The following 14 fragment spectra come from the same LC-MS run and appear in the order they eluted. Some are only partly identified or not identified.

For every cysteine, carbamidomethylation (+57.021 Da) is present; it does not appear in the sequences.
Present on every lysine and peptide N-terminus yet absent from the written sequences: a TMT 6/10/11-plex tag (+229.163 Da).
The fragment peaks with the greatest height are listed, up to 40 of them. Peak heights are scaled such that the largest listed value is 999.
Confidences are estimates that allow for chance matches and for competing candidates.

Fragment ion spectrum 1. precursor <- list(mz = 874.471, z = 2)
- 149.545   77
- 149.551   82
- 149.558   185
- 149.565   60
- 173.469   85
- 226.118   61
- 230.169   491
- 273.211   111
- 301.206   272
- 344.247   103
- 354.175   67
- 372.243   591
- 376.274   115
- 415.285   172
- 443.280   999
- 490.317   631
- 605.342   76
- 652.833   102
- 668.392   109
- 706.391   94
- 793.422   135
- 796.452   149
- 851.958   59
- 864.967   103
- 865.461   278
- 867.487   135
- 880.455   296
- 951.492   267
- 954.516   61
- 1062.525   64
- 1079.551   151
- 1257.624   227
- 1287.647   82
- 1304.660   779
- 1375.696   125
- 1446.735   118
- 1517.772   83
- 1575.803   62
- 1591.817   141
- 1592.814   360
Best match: AAAPQQASSTDNK picked at isotope +1
Confidence: 99%
Share of listed intensity explained: 84%
Taxon: Chaetomium thermophilum
Order not shown by the fragments: P4-Q5
Annotated peaks: internal PQ 226.118, whole tag 230.169, a1 273.211, b1 301.206, a2 344.247, internal PQQ 354.175, b2 372.243, y1 376.274, a3 415.285, b3 443.280, y2 490.317, y3 605.342, y10(2+) 652.833, b5 668.392, y4 706.391, y5 793.422, b6 796.452, precursor-H2O(2+) 864.967, precursor-NH3(2+) 865.461, b7 867.487, y6 880.455, y7 951.492, b8 954.516, y8-NH3 1062.525, y8 1079.551, b11 1257.624, y10 1304.660, y11 1375.696, y12 1446.735

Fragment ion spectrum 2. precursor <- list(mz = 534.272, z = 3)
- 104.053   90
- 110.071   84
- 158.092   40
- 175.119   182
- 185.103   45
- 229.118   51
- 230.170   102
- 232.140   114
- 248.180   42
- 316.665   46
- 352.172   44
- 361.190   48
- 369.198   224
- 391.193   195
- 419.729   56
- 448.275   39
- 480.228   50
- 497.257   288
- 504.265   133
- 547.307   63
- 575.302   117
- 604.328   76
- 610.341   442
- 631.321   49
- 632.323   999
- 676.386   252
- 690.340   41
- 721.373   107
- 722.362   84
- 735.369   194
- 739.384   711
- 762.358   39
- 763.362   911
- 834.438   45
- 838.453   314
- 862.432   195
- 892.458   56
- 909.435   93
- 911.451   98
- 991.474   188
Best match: Q[-17.0265]YAGMVELQHGR
Confidence: 75%
Annotated peaks: Imm-M 104.053, Imm-H 110.071, y1-NH3 158.092, y1 175.119, y3(2+) 185.103, internal VE 229.118, whole tag 230.170, y2 232.140, y3-NH3 352.172, y6-H2O(2+) 361.190, y3 369.198, y7(2+) 419.729, y4-NH3 480.228, y4 497.257, b2 504.265, a3 547.307, b3 575.302, a4 604.328, y5 610.341, b4 632.323, y6-H2O 721.373, y6-NH3 722.362, a5 735.369, y6 739.384, b5 763.362, a6 834.438, y7 838.453, b6 862.432, b7 991.474

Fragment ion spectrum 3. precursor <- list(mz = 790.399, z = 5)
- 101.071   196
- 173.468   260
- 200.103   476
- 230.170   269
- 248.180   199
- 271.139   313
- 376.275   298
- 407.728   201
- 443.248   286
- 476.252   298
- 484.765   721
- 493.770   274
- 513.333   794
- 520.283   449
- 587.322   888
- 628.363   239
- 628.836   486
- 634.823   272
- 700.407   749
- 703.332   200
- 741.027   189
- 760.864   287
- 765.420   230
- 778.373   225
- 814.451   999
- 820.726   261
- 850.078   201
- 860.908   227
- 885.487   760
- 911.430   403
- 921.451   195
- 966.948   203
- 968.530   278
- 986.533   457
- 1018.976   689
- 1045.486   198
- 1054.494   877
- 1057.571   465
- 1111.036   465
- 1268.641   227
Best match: IEDLNATAQAAAAQQLASQTAEHDHTGHAHDHK picked at isotope +2
Confidence: 98%
Share of listed intensity explained: 75%
Taxon: Chaetomium thermophilum
Order not shown by the fragments: I1-D3, Q9-A12, A13-Q15, S18-Q19, A21-E22, H23-D24, H25-A29
Annotated peaks: Imm-Q 101.071, internal AQ 200.103, whole tag 230.170, internal AQA 271.139, y1 376.275, y2 513.333, b3 587.322, y3 628.363, y9(2+) 634.823, b4 700.407, y17(3+) 703.332, y18(3+) 741.027, y11(2+) 760.864, y4 765.420, b5 814.451, y21(3+) 850.078, y13(2+) 860.908, b6 885.487, y14(2+) 911.430, y15-NH3(2+) 966.948, b7-H2O 968.530, b7 986.533, y16(2+) 1018.976, y17-H2O(2+) 1045.486, y17(2+) 1054.494, b8 1057.571, y18(2+) 1111.036, y9 1268.641

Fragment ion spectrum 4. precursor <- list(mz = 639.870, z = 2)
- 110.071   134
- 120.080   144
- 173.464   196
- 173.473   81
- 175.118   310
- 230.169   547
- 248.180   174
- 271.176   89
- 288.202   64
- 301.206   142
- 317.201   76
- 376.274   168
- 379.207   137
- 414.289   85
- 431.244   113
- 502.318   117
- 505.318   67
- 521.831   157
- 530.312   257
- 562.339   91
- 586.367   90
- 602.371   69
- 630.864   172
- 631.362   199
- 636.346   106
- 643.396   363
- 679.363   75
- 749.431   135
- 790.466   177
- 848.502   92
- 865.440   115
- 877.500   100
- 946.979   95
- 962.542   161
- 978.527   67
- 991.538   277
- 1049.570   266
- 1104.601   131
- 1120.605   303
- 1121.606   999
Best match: SNVIFSNIR
Confidence: 99%
Share of listed intensity explained: 49%
Taxon: Chaetomium thermophilum
Specificity: one end was not made by the enzyme
Order not shown by the fragments: none
Annotated peaks: Imm-F 120.080, y1 175.118, whole tag 230.169, y2-NH3 271.176, y2 288.202, b1 317.201, b2 431.244, a3 502.318, b3 530.312, precursor-H2O(2+) 630.864, precursor-NH3(2+) 631.362, y5 636.346, b4 643.396, y6 749.431, b5 790.466, y7 848.502, b6 877.500, y8 962.542, b7 991.538

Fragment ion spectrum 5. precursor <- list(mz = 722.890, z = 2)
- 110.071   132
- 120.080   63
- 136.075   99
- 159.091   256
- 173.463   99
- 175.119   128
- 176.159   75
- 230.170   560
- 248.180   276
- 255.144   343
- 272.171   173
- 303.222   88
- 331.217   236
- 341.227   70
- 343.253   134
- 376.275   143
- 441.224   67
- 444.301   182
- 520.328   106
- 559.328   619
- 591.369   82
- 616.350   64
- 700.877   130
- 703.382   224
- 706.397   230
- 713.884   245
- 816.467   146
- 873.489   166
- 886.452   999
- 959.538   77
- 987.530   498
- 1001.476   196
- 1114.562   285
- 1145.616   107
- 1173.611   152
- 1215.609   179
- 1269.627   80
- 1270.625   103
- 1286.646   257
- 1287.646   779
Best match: TLN[+0.9840]GSIGNWPR
Confidence: 99%
Share of listed intensity explained: 66%
Taxon: Chaetomium thermophilum
Order not shown by the fragments: none
Annotated peaks: Imm-W 159.091, y1 175.119, whole tag 230.170, y2-NH3 255.144, y2 272.171, a1 303.222, b1 331.217, y3-NH3 441.224, b2 444.301, b3 559.328, b4 616.350, b5 703.382, precursor-H2O(2+) 713.884, b6 816.467, b7 873.489, y8 886.452, a8 959.538, b8 987.530, y9 1001.476, y10 1114.562, a9 1145.616, b9 1173.611

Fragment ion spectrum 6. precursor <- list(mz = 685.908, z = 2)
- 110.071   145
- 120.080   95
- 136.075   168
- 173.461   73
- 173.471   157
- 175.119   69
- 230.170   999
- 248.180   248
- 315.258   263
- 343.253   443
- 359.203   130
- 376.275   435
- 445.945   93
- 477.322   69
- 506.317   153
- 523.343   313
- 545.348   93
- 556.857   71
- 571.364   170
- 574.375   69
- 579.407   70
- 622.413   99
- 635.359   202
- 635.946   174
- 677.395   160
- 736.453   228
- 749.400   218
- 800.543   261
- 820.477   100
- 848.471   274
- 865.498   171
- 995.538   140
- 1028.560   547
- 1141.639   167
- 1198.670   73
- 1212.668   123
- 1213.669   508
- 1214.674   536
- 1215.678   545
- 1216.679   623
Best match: IYQ[+0.9840]NVFK
Confidence: 99%
Share of listed intensity explained: 53%
Taxon: Chaetomium thermophilum
Order not shown by the fragments: none
Annotated peaks: Imm-F 120.080, Imm-Y 136.075, whole tag 230.170, a1 315.258, b1 343.253, y1 376.275, b2 506.317, y2 523.343, y3 622.413, b3 635.359, precursor-NH3(2+) 677.395, y4 736.453, b4 749.400, a5 820.477, b5 848.471, y5 865.498, b6 995.538, y6 1028.560

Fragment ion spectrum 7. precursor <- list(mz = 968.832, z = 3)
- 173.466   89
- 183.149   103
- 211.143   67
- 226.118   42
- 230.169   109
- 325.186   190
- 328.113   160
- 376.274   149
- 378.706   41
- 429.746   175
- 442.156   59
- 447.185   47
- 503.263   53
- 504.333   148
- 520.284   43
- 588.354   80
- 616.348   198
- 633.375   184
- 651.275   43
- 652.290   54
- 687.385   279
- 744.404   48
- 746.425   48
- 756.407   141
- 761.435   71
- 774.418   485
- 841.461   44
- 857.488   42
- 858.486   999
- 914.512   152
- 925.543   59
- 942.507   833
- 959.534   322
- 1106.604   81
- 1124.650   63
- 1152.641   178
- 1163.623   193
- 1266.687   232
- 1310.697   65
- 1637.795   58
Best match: ESGIASPAPINPDDFGFTPQEQK picked at isotope +1
Confidence: 99%
Share of listed intensity explained: 94%
Taxon: Chaetomium thermophilum
Order not shown by the fragments: E1-G3, P7-A8, P9-I10, P12-D14
Annotated peaks: internal PI-CO 183.149, internal PI 211.143, internal PQ 226.118, whole tag 230.169, internal PIN 325.186, internal PDD 328.113, y1 376.274, y5(2+) 429.746, internal NPDD 442.156, b3 503.263, y2 504.333, a4 588.354, b4 616.348, y3 633.375, internal PINPDD 652.290, b5 687.385, y4-NH3 744.404, a6 746.425, b6-H2O 756.407, y4 761.435, b6 774.418, y5-NH3 841.461, y5 858.486, a8 914.512, b8 942.507, y6 959.534, y7 1106.604, a10 1124.650, b10 1152.641, y8 1163.623, b11 1266.687, y9 1310.697, y12 1637.795

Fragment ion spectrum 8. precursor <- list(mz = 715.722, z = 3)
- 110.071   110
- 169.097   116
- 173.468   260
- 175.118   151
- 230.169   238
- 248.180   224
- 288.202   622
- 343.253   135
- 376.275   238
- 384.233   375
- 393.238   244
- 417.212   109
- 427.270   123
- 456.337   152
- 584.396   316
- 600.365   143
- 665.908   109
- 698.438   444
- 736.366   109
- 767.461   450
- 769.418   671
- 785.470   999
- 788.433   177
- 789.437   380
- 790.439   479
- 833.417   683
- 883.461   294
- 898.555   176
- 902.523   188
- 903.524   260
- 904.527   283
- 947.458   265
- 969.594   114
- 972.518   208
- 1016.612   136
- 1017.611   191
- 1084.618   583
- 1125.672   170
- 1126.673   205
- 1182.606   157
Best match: LIGANSIADLNPSM[+15.9949]VDIR picked at isotope +1
Confidence: 99%
Share of listed intensity explained: 59%
Taxon: Chaetomium thermophilum
Order not shown by the fragments: G3-A4, S13-D16
Annotated peaks: y1 175.118, whole tag 230.169, y2 288.202, b1 343.253, y7(2+) 417.212, b2 456.337, b4 584.396, b5 698.438, y6 736.366, b6-H2O 767.461, y7-CH4SO 769.418, b6 785.470, y7 833.417, y8-CH4SO 883.461, b7 898.555, y8 947.458, b8 969.594, b9 1084.618, y11-CH4SO 1182.606

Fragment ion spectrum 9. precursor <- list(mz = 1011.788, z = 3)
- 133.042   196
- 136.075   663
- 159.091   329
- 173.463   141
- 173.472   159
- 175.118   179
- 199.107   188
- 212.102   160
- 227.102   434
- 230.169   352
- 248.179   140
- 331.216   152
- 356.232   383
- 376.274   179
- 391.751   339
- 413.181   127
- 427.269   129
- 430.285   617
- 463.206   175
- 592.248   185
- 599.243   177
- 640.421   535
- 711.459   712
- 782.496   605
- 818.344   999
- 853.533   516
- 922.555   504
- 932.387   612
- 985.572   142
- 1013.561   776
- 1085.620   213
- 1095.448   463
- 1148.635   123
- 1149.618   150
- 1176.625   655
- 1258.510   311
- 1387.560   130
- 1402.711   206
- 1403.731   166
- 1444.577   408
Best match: TVPLAAACYPEWGEYYNPEECQR picked at isotope +1
Confidence: 90%
Share of listed intensity explained: 82%
Taxon: Chaetomium thermophilum
Order not shown by the fragments: P3-L4, P10-E11, P18-E19, C21-Q22
Annotated peaks: Imm-C(cam) 133.042, Imm-Y 136.075, Imm-W 159.091, y1 175.118, internal PE-CO 199.107, internal NP 212.102, internal PE 227.102, whole tag 230.169, b1 331.216, internal PEW 413.181, b2 430.285, y3 463.206, y4 592.248, internal PEWGE 599.243, b4 640.421, b5 711.459, b6 782.496, y6 818.344, b7 853.533, y7 932.387, a8 985.572, b8 1013.561, y8 1095.448, a9 1148.635, b9 1176.625, y9 1258.510, y10 1387.560, b11 1402.711, y11 1444.577

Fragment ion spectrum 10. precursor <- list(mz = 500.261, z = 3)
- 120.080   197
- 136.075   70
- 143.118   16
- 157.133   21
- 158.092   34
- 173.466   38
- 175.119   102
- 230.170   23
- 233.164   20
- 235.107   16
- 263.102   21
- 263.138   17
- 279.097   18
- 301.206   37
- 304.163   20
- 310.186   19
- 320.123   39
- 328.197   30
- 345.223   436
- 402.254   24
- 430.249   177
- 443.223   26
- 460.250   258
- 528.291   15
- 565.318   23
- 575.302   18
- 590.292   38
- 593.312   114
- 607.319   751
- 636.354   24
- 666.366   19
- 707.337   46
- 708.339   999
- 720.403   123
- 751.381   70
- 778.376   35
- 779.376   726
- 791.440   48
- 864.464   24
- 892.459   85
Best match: AEYDAIFN[+0.9840]GLR
Confidence: 99%
Share of listed intensity explained: 94%
Taxon: Chaetomium thermophilum
Order not shown by the fragments: G9-L10
Annotated peaks: Imm-F 120.080, Imm-Y 136.075, y1-NH3 158.092, y1 175.119, whole tag 230.170, internal FN[+0.9840]-CO 235.107, internal FN[+0.9840] 263.102, internal YD 279.097, b1 301.206, y5(2+) 304.163, internal FN[+0.9840]G 320.123, y3-NH3 328.197, y3 345.223, a2 402.254, b2 430.249, y4-NH3 443.223, y4 460.250, a3 565.318, b3-H2O 575.302, y5-NH3 590.292, b3 593.312, y5 607.319, b4 708.339, y6 720.403, a5 751.381, b5 779.376, y7 791.440, a6 864.464, b6 892.459

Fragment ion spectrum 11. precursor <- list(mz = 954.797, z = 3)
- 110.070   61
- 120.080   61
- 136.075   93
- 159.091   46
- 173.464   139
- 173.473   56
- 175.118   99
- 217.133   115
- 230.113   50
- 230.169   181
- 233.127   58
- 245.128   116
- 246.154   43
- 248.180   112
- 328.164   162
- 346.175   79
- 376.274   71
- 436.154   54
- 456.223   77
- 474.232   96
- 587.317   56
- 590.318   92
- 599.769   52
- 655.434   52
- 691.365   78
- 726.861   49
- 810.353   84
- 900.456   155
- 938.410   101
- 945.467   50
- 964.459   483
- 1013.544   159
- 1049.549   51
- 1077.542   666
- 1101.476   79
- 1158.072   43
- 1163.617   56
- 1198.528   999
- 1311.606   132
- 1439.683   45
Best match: AAM[+15.9949]ATTGDLPFTQLPYQCFQEAR picked at isotope +1
Confidence: 99%
Share of listed intensity explained: 82%
Taxon: Chaetomium thermophilum
Order not shown by the fragments: A1-A4, T6-D8, P10-T12, C18-E21
Annotated peaks: Imm-F 120.080, Imm-Y 136.075, y1 175.118, internal PF-CO 217.133, internal TQ 230.113, whole tag 230.169, internal PF 245.128, y2 246.154, internal PFT-H2O 328.164, internal PFT 346.175, internal PFTQ 474.232, internal PFTQL 587.317, b4 590.318, y9(2+) 599.769, b5 691.365, y6 810.353, b8-CH4SO 900.456, y7 938.410, b8 964.459, b9-CH4SO 1013.544, a9 1049.549, b9 1077.542, y8 1101.476, y9 1198.528, y10 1311.606, y11 1439.683

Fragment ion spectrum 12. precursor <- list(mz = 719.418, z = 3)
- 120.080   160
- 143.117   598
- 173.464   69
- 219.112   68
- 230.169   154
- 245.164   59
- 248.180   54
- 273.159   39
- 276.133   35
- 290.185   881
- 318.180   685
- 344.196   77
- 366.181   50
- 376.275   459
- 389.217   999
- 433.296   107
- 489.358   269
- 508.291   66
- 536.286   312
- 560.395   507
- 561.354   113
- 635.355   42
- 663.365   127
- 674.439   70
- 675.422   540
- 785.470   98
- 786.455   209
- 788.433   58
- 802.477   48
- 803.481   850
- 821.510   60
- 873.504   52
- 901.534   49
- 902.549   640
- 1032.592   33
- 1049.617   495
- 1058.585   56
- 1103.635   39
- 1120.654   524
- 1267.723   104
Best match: QFGTPIGQFQFIQGK picked at isotope +2
Confidence: 80%
Annotated peaks: Imm-F 120.080, whole tag 230.169, y1 376.275, y2 433.296, y3 561.354, b4 663.365, y4 674.439, y12-NH3(2+) 788.433, y5 821.510, b6 873.504, b8 1058.585

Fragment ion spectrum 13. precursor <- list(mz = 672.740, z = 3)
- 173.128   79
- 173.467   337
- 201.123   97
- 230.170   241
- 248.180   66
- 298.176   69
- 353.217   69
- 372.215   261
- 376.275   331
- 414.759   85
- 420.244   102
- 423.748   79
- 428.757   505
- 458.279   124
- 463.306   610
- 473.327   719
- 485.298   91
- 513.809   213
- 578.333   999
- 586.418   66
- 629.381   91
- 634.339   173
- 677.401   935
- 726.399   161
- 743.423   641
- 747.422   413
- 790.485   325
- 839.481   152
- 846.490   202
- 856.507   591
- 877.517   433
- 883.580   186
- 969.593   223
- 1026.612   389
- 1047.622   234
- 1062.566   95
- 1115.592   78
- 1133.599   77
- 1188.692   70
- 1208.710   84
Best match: AFGELVQSAPSLIPK picked at isotope +1
Confidence: 45%
Other possibilities: AFGELVQ[+0.9840]SAPSLIPK [40%]
Taxon: Chaetomium thermophilum
Annotated peaks, assuming the first: whole tag 230.170, internal PSL 298.176, y1 376.275, y2 473.327, b4 634.339, b5 747.422, b6 846.490, y6 883.580, b9-NH3 1115.592

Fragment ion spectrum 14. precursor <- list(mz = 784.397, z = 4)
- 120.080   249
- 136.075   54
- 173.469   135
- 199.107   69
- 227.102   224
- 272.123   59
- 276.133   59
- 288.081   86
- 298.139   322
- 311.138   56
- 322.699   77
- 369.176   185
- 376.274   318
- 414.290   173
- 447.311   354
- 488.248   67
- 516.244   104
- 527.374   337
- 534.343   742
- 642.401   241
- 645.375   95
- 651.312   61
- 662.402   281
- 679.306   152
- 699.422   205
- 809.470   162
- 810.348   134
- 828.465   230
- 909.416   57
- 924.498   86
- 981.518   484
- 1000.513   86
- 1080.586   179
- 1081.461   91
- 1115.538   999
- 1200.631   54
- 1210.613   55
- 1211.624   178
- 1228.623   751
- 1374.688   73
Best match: AILN[+0.9840]GEGDDLPEAAFYM[+15.9949]VGDFQSAK picked at isotope +1
Confidence: 90%
Share of listed intensity explained: 93%
Taxon: Chaetomium thermophilum
Order not shown by the fragments: A1-I2, G7-D8, P11-M17
Annotated peaks: Imm-F 120.080, Imm-Y 136.075, internal PE-CO 199.107, internal PE 227.102, internal EAA 272.123, internal FQ 276.133, internal GDD 288.081, internal PEA 298.139, internal FY 311.138, y4-H2O(2+) 322.699, internal PEAA 369.176, y1 376.274, b2 414.290, y2 447.311, internal PEAAF 516.244, b3 527.374, y3 534.343, b4 642.401, y4-NH3 645.375, y4 662.402, internal PEAAFY 679.306, b5 699.422, y5 809.470, b6 828.465, y6 924.498, y7 981.518, b8 1000.513, y8 1080.586, b9 1115.538, a10 1200.631, b10-H2O 1210.613, b10-H2O+i 1211.624, b10 1228.623

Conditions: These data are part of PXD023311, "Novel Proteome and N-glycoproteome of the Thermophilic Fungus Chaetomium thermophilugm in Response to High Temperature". Sampled organism(s): Thermochaetoides thermophila. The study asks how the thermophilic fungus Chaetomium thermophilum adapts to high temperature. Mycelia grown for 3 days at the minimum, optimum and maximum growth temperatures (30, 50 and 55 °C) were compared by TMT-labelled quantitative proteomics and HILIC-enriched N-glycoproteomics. Conditions of this sample: strain: CGMCC 3.17990; material: mycelium; medium: CCM medium; time: 3 days growth; temperature: 30, 50 and 55 °C mixed in one TMT set; fraction: 12. Enzyme used for proteolysis: trypsin. These are HCD spectra acquired on Q Exactive Plus.